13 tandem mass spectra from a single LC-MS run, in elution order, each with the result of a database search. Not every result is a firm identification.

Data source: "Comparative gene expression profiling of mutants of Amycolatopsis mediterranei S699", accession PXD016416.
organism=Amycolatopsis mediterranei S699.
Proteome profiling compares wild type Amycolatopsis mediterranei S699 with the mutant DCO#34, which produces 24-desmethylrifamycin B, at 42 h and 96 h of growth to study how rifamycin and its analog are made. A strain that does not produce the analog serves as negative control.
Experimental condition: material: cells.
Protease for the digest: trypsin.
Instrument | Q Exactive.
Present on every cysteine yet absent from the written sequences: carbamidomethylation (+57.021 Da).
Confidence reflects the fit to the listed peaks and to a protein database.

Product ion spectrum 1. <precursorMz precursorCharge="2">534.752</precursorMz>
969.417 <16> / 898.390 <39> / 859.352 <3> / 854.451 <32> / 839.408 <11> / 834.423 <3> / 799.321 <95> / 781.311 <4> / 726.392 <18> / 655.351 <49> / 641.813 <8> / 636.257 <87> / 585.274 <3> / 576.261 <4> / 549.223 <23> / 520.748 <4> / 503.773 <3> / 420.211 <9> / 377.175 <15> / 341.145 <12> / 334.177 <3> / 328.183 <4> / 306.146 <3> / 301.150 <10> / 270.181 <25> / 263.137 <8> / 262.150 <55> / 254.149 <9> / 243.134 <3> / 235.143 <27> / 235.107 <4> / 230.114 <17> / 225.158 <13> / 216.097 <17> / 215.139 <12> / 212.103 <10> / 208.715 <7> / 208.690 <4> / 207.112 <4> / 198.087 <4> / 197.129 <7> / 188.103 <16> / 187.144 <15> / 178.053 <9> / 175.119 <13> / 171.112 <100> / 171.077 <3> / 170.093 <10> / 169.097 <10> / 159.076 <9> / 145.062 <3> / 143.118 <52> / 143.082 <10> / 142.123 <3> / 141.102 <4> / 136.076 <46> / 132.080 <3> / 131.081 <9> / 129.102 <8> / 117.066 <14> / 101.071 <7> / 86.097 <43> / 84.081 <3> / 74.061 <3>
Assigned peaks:
ion	m/z
y(1) +R	175.12
y(2) +S	262.15
y(3) +D	377.18
y(5) +GD	549.22
y(6) +S	636.26
y(7) +Y	799.32
y(8) +V	898.39
y(9) +A	969.42
b(2) +VA	171.11
b(3) +V	270.18
y(7)-H2O	781.31
a(2)	143.12
internal SG-CO	117.07
internal SG	145.06
internal VY-CO	235.14
internal VY	263.14
internal AVY	334.18
immonium Y	136.08
Putative peptide: VAVYSGDDSR, very strong, 99%
Theoretical neutral mass: 1067.4884 Da
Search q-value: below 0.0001
Protein: Phosphatase (RAM_47580, A0A9R0UFK4)
Neutral mass: 1067.489 Da

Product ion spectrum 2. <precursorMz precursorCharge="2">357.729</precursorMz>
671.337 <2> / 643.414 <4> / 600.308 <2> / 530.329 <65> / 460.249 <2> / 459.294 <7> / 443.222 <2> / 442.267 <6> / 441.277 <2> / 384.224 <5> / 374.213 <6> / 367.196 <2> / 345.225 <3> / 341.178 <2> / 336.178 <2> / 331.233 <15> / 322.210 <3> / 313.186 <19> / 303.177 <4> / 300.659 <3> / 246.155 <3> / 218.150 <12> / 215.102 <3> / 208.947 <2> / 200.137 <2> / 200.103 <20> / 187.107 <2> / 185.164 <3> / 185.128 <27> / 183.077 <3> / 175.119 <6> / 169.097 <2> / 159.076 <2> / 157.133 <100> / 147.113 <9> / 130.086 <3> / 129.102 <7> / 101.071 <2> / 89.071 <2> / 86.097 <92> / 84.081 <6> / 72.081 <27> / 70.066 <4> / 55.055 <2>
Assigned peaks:
ion	m/z
y(1) +K	147.11
y(2) +A	218.15
y(3) +L	331.23
y(4) +Q	459.29
y(5) +A	530.33
y(6) +L	643.41
y(6) 2+	322.21
b(2) +AL	185.13
b(4) +AQ	384.22
y(1)-H2O	129.10
y(1)-NH3	130.09
y(2)-H2O	200.14
y(4)-NH3	442.27
b(4)-NH3	367.20
a(2)	157.13
internal AQ	200.10
internal LAQ	313.19
immonium K-NH3	84.08
immonium L/I	86.10
immonium Q	101.07
Putative peptide: ALAQLAK, very strong, 99%
Theoretical neutral mass: 713.4436 Da
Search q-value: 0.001
Protein: Malate dehydrogenase (mdh, A0A9R0NYX6)
Neutral mass: 713.443 Da

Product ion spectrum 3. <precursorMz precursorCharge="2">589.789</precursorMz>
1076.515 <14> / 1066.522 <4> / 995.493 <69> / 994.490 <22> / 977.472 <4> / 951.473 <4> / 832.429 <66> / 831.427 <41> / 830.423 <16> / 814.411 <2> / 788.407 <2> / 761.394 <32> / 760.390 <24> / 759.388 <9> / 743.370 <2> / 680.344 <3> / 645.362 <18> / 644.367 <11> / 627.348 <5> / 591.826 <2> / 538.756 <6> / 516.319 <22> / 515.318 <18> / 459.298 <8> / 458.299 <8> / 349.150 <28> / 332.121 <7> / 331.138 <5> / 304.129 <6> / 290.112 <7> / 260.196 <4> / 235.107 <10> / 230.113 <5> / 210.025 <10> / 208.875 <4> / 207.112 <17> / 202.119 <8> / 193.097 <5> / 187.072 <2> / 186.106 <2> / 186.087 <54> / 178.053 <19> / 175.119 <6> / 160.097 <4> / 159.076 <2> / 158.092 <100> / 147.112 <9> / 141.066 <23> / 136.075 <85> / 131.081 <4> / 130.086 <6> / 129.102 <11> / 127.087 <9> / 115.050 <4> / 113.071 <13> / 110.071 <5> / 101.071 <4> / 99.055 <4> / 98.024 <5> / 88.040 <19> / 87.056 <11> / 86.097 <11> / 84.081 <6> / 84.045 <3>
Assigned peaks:
ion	m/z
y(1) +K	147.11
y(2) +L	260.20
y(4) +PT	458.30
y(5) +G	515.32
y(6) +E	644.37
y(7) +D	759.39
y(8) +A	830.42
b(2) +NA	186.09
b(3) +Y	349.15
y(1)-H2O	129.10
y(1)-NH3	130.09
b(3)-H2O	331.14
b(3)-NH3	332.12
a(1)	87.06
a(2)	158.09
internal AD-CO	159.08
internal AD	187.07
internal AY-CO	207.11
internal AY	235.11
immonium E-H2O	84.05
immonium K-NH3	84.08
immonium L/I	86.10
immonium D	88.04
immonium Y	136.08
Putative peptide: NAYADEGPTLK, very strong, 99%
Theoretical neutral mass: 1177.5615 Da
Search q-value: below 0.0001
Protein: Large ribosomal subunit protein uL22 (rplV, A0A9R0U636)
Neutral mass: 1177.563 Da

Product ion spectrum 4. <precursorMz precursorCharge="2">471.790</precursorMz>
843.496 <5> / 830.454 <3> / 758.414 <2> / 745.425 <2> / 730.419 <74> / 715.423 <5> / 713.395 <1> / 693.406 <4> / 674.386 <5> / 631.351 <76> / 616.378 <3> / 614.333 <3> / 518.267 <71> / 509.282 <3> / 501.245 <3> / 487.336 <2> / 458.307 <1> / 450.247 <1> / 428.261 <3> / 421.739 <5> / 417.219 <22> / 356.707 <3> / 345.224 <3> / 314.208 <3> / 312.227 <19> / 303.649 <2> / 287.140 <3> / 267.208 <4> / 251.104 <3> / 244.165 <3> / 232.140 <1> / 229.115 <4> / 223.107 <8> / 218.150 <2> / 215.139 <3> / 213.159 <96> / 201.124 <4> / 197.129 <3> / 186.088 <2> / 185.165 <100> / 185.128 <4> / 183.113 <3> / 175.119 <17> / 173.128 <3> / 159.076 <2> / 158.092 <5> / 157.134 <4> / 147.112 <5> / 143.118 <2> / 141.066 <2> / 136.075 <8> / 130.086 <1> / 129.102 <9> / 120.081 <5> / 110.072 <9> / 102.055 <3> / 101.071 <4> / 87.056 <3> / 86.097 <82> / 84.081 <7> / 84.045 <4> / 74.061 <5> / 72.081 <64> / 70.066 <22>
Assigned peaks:
ion	m/z
y(1) +R	175.12
y(2) +G	232.14
y(4) +GQ	417.22
y(5) +T	518.27
y(6) +I	631.35
y(7) +V	730.42
y(8) +L	843.50
b(2) +VL	213.16
b(3) +V	312.23
y(1)-NH3	158.09
y(5)-NH3	501.25
y(7)-NH3	713.40
y(7)-H2O 2+	356.71
a(2)	185.17
internal TG-H2O	141.07
internal TG	159.08
internal GQ	186.09
internal IT-H2O	197.13
internal IT	215.14
internal VIT	314.21
immonium V	72.08
immonium T	74.06
immonium Q-NH3	84.05
immonium L/I	86.10
immonium Q	101.07
Putative peptide: VLVITGQGR, very strong, 99%
Theoretical neutral mass: 941.5658 Da
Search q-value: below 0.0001
Protein: Enoyl-CoA hydratase (RAM_35755, A0A9R0UC32)
Neutral mass: 941.565 Da

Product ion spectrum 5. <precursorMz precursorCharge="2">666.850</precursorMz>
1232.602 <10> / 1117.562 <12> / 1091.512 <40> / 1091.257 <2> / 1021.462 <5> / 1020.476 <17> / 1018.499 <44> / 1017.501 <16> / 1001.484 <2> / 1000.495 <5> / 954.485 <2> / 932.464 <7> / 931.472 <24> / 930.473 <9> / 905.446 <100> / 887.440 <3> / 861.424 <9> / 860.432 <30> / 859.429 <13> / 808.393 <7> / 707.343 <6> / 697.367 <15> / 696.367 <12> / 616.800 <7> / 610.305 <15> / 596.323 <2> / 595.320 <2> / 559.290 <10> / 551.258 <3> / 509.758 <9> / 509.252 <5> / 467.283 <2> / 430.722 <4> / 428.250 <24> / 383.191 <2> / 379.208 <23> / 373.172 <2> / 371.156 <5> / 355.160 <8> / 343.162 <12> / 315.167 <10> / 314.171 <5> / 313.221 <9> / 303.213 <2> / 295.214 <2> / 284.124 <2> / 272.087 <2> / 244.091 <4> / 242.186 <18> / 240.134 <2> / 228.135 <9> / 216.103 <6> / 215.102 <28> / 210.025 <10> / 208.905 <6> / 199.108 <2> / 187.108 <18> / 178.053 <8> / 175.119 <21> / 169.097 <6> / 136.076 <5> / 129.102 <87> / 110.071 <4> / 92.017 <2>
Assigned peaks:
ion	m/z
y(1) +R	175.12
y(3) +GF	379.21
y(5) +GD	551.26
y(7) +GV	707.34
y(8) +T	808.39
y(9) +P	905.45
y(10) +D	1020.48
y(11) +A	1091.51
y(12) 2+ +K	610.31
b(2) +LK	242.19
b(3) +A	313.22
b(4) +D	428.25
b(10)	954.49
y(9)-H2O	887.44
b(3)-H2O	295.21
internal ADP	284.12
internal KAD	315.17
internal DPTG	371.16
Putative peptide: LKADPTGVGDGFR, very strong, 99%
Theoretical neutral mass: 1331.6834 Da
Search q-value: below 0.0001
Protein: Adenosine kinase (RAM_11155, A0A9R0U7K0)
Neutral mass: 1331.685 Da
Likely interfering peptide: VDVSAYTEYKR, charge 2, m/z 665.84; its peaks: b(2) 215.10, y(2) 303.21, b(3) 314.17, y(4) 595.32, y(5) 696.37, y(6) 859.43, y(8) 1017.50

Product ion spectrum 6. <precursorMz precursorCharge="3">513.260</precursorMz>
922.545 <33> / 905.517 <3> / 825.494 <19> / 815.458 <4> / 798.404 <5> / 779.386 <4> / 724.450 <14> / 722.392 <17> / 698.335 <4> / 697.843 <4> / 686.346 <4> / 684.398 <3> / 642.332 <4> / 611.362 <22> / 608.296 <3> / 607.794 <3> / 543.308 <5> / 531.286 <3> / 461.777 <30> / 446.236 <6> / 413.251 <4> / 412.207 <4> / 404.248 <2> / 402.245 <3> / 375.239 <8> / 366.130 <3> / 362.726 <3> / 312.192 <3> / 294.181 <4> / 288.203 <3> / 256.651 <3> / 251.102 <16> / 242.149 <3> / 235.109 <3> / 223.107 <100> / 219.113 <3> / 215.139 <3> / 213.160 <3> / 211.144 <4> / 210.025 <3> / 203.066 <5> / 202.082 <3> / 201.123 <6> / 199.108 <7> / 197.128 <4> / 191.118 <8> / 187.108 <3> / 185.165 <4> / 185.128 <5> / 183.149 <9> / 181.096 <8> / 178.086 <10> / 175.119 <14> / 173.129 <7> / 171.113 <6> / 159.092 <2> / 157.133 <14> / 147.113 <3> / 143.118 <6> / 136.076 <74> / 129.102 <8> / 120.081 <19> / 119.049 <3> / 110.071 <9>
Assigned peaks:
ion	m/z
y(1) +R	175.12
y(2) +I	288.20
y(3) +S	375.24
y(4) 2+ +H	256.65
y(5) +V	611.36
y(6) +I	724.45
y(6) 2+	362.73
y(7) +T	825.49
y(7) 2+	413.25
y(8) +P	922.55
y(8) 2+	461.78
y(9) 2+ +Y	543.31
b(2) +SY	251.10
y(7)-H2O 2+	404.25
y(8)-NH3	905.52
a(2)	223.11
internal PT-CO	171.11
internal SI-CO	173.13
internal PT-H2O	181.10
internal IV-CO	185.17
internal TI-H2O	197.13
internal PT	199.11
internal SI	201.12
internal SD	203.07
internal IV	213.16
internal TI	215.14
internal PTI-H2O	294.18
internal PTI	312.19
internal YSD	366.13
immonium H	110.07
immonium Y	136.08
Putative peptide: SYSDYPTIVHSIR, very strong, 99%
Theoretical neutral mass: 1536.7573 Da
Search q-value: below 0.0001
Protein: Beta-lactamase class B (RAM_41450, A0A9R0P5S5)
Neutral mass: 1536.758 Da

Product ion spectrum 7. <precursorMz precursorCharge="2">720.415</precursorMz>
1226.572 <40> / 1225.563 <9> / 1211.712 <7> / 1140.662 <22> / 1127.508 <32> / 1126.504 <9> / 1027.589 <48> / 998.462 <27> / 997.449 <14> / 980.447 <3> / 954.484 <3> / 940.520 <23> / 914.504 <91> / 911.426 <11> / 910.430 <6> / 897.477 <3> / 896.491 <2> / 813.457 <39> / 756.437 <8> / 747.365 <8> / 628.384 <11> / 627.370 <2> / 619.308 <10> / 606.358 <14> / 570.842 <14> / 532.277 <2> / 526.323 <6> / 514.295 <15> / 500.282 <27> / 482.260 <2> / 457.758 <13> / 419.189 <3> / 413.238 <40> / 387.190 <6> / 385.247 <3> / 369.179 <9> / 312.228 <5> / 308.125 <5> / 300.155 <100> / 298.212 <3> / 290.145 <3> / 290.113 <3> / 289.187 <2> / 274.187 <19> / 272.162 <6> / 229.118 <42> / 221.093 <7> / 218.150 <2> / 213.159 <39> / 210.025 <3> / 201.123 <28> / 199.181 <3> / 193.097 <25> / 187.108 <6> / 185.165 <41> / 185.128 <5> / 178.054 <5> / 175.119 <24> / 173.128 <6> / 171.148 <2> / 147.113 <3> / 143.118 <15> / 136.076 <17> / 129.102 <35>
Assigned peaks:
ion	m/z
y(1) +R	175.12
y(2) +V	274.19
y(4) +PE	500.28
y(6) +QK	756.44
y(7) +G	813.46
y(8) +T	914.50
y(8) 2+	457.76
y(9) +I	1027.59
y(9) 2+	514.30
y(10) +L	1140.66
y(10) 2+	570.84
y(11) +A	1211.71
y(11) 2+	606.36
b(2) +DL	229.12
b(3) +A	300.16
b(4) +L	413.24
b(5) +I	526.32
b(6) +T	627.37
y(8)-H2O	896.49
y(8)-NH3	897.48
a(2)	201.12
a(3)	272.16
a(4)	385.25
internal LA	185.13
internal LAL	298.21
Putative peptide: DLALITGQKPEVR, very strong, 99%
Theoretical neutral mass: 1438.8144 Da
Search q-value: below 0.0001
Protein: Large ribosomal subunit protein uL5 (rplE, A0A9R0NRD2)
Neutral mass: 1438.815 Da
Likely interfering peptide: IVVESYQSLEDR, charge 2, m/z 719.37; its peaks: b(2) 213.16, y(2) 290.15, b(3) 312.23, y(3) 419.19, y(5) 619.31, y(6) 747.37, y(7) 910.43, y(9) 1126.50, y(10) 1225.56

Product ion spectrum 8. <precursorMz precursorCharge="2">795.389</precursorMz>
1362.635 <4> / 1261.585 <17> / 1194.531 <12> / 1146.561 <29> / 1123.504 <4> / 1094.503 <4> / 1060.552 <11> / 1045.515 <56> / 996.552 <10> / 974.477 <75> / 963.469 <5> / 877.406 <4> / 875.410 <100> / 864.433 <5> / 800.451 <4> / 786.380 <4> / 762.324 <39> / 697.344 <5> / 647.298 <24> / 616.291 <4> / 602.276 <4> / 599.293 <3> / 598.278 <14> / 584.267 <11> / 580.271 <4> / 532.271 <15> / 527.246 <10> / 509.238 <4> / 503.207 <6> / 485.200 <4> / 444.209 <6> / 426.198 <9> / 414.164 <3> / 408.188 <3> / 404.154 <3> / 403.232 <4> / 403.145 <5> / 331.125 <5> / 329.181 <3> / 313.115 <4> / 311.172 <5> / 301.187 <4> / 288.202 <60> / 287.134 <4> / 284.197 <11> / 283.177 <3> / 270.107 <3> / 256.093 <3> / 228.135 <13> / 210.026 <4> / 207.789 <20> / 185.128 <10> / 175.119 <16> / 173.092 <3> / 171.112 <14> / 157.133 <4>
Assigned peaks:
ion	m/z
y(1) +R	175.12
y(2) +I	288.20
y(3) +D	403.23
y(4) +E	532.27
y(5) +D	647.30
y(6) +D	762.32
y(7) +L	875.41
y(8) +V	974.48
y(9) +A	1045.52
y(10) +T	1146.56
y(11) +D	1261.59
y(12) +T	1362.64
b(2) +LG	171.11
b(3) +G	228.14
b(4) +T	329.18
b(5) +D	444.21
b(7) +TA	616.29
b(4)-H2O	311.17
b(5)-H2O	426.20
b(6)-H2O	527.25
b(7)-H2O	598.28
b(8)-H2O	697.34
a(4)	301.19
precursor-H2O 2+	786.38
internal TA	173.09
internal AVL	284.20
internal GGTD	331.13
Putative peptide: LGGTDTAVLDDEDIR, very strong, 99%
Theoretical neutral mass: 1588.7580 Da
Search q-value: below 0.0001
Protein: Thioesterase (RAM_41785, A0A9R0UD88)
Neutral mass: 1588.763 Da

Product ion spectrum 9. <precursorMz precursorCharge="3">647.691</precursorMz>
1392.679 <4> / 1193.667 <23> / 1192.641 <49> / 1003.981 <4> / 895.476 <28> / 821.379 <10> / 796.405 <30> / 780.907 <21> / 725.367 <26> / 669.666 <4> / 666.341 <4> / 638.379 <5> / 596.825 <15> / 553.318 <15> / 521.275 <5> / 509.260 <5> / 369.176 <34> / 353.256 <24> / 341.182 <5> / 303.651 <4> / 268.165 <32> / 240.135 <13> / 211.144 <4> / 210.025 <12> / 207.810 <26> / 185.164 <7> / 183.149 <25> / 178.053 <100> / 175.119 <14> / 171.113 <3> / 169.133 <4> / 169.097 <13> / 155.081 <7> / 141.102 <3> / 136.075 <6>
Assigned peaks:
ion	m/z
y(1) +R	175.12
y(5)	553.32
y(7) +GD	725.37
y(8) +A	796.41
y(9) +V	895.48
y(12) +PTV	1192.64
y(12) 2+	596.83
y(16) 2+	780.91
b(2) +LG	171.11
b(3) +P	268.17
internal PAA	240.14
internal PAAE	369.18
Putative peptide: LGPLPAAEPTVVAGDAHAVR, strong, 90%
Theoretical neutral mass: 1940.0480 Da
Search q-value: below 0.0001
Protein: NHL repeat-containing protein (RAM_47200, A0A9R0P9W8)
Neutral mass: 1940.051 Da

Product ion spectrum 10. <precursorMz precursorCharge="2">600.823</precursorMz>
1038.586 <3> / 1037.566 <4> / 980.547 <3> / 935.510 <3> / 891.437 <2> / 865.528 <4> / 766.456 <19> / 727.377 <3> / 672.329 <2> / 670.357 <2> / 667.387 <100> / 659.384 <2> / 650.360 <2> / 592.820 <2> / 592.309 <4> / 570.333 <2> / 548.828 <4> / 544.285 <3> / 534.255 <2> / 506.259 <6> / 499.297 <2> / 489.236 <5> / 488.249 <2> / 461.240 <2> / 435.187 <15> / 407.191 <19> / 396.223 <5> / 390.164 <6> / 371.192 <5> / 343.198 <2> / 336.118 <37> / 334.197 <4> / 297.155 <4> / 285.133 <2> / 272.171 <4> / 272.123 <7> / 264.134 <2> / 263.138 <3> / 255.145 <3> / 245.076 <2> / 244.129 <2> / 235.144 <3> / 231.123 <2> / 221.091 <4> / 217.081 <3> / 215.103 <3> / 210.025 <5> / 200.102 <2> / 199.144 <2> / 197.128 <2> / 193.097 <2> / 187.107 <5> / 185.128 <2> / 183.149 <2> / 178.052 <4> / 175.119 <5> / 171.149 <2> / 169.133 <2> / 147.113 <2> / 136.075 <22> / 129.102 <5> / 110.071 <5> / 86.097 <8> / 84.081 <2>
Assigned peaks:
ion	m/z
y(1) +R	175.12
y(2) +P	272.17
y(4) +QV	499.30
y(5) +A	570.33
y(6) +P	667.39
y(6) 2+	334.20
y(7) +V	766.46
y(8) +V	865.53
y(9) +D	980.55
y(10) +G	1037.57
b(2) +YG	221.09
b(3) +D	336.12
b(4) +V	435.19
b(5) +V	534.26
y(2)-NH3	255.15
y(6)-NH3	650.36
a(2)	193.10
a(4)	407.19
a(5)	506.26
precursor-NH3 2+	592.31
internal VP-CO	169.13
internal VV-CO	171.15
internal DV-CO	187.11
internal VP	197.13
internal VV	199.14
internal AQ	200.10
internal DV	215.10
internal GDV	272.12
internal PAQ	297.16
internal GDVV	371.19
internal VPAQ	396.22
immonium Y	136.08
Putative peptide: YGDVVPAQVPR, very strong, 99%
Theoretical neutral mass: 1199.6299 Da
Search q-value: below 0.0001
Protein: DoxX family protein (RAM_47365, A0A9R0UGY9)
Neutral mass: 1199.631 Da

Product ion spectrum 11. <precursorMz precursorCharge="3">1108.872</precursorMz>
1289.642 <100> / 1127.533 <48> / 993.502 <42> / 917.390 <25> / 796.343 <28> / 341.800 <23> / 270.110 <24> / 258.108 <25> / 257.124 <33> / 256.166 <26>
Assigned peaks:
ion	m/z
y(9)	917.39
y(11) +PL	1127.53
b(3) +AAL	256.17
b(10)	993.50
b(14)	1289.64
y(2)-H2O	257.12
y(2)-NH3	258.11
internal PGD	270.11
Putative peptide: AALVGVTDHEPGAAPGDPSVGGELPLGGGVDEQQQ, weak, 60%
Neutral mass: 3323.594 Da

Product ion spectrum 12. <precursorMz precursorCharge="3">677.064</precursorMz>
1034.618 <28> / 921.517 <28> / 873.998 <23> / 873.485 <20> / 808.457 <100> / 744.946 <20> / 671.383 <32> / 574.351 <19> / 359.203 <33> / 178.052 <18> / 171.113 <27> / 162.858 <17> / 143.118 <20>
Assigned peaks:
ion	m/z
y(3) +PSR	359.20
y(6) +QAL	671.38
y(8) +LH	921.52
y(9) +I	1034.62
y(10) 2+ +L	574.35
y(13) 2+ +IDL	744.95
y(15) 2+ +EQ	873.49
b(2) +LG	171.11
a(2)	143.12
Putative peptide: LGIEQIDLLILHQALPSR, very strong, 99%
Theoretical neutral mass: 2028.1732 Da
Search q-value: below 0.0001
Protein: Aldo/keto reductase (RAM_29470, A0A9R0UB07)
Neutral mass: 2028.170 Da

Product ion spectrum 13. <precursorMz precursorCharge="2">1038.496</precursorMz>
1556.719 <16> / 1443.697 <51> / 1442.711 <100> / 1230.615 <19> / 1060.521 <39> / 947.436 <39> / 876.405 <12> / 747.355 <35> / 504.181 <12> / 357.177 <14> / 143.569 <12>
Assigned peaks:
ion	m/z
y(7)	747.36
y(8) +E	876.41
y(9) +A	947.44
y(10) +L	1060.52
y(12) +GL	1230.62
y(14) +PD	1442.71
y(15) +N	1556.72
b(4)	357.18
Putative peptide: GELGYNPDGLLAEGETLGDR, strong, 90%
Theoretical neutral mass: 2074.9807 Da
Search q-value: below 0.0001
Protein: LmbE family protein (RAM_03225, A0A9R0NR70)
Neutral mass: 2074.977 Da